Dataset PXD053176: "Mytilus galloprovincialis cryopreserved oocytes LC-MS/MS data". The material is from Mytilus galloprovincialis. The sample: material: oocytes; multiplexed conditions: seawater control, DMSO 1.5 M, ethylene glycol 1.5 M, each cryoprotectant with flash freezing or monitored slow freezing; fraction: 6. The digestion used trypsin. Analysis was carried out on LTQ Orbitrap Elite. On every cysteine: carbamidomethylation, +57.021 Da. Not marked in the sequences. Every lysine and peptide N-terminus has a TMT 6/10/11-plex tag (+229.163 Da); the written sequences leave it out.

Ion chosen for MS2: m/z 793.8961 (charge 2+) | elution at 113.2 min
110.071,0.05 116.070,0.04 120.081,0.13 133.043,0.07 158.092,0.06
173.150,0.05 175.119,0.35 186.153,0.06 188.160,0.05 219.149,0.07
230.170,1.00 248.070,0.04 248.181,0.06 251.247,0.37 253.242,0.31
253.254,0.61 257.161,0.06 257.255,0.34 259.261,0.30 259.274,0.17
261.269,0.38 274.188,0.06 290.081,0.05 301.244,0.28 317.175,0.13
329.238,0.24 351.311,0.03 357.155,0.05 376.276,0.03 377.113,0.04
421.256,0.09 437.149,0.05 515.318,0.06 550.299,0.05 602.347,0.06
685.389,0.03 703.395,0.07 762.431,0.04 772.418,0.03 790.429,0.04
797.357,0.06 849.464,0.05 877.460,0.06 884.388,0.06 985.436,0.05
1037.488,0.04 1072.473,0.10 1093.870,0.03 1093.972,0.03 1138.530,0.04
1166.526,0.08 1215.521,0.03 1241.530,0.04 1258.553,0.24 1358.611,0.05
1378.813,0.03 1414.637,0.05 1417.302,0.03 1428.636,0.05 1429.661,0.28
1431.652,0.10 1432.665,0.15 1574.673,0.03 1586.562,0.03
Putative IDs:
- VWSTSSCEFVR (99%)
Modified residues: only the fixed ones
Chemical formula: C67[13C]4H108N17[15N]O21S
Calculated mass: 1585.7762 Da
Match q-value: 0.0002
Protein match: F-box and WD-40 domain protein 1/11 (MGAL_10B061111, A0A8B6D351)
Protein positions: 362-372
Neutral mass: 1585.778 Da
Order taken from the database: none
Annotated peaks:
- imm F, 120.081
- imm C(cam), 133.043
- y1-NH3, 158.092
- y1, 175.119
- intact tag, 230.170
- y2-NH3, 257.161
- y2, 274.188
- a1, 301.244
- b1, 329.238
- SCE internal, 377.113
- y3, 421.256
- CEF internal, 437.149
- b2, 515.318
- y4, 550.299
- b3, 602.347
- b4-H2O, 685.389
- b4, 703.395
- a5, 762.431
- b5-H2O, 772.418
- b5, 790.429
- y6, 797.357
- a6, 849.464
- b6, 877.460
- y7, 884.388
- y8, 985.436
- b7, 1037.488
- y9, 1072.473
- b8, 1166.526
- y10-NH3, 1241.530
- y10, 1258.553